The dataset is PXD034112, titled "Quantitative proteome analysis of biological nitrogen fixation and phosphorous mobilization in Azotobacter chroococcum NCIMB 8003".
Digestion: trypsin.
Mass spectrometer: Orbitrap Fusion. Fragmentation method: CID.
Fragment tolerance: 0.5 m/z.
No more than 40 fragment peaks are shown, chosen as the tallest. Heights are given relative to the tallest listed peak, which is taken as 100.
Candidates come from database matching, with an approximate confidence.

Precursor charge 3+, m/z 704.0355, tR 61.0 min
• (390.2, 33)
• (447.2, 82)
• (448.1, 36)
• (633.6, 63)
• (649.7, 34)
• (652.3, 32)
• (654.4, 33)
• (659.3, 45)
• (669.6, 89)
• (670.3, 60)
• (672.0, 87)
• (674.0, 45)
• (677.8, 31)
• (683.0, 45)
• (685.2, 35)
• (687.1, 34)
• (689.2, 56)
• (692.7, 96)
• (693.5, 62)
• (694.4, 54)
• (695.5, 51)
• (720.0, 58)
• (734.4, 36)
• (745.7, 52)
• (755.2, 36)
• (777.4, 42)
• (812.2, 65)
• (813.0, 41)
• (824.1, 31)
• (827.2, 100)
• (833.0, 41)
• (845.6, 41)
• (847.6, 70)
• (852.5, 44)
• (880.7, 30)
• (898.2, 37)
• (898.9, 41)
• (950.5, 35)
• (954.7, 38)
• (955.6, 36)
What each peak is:
y4	390.2
y5	447.2
y7	734.4
y9	950.5
y12^2+	669.6
y13^2+	720.0
y15^2+	812.2
y16^2+	847.6
y17^2+	898.2
y18^2+	954.7
b13^2+	689.2
Candidate: TTLTAALTKVC[Carbamidomethyl]SETWGGSAR 0.99
Calculated mass: 2109.0525 Da; Precursor mass error: +15.3 ppm; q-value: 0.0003; Measured neutral mass: 2109.085 Da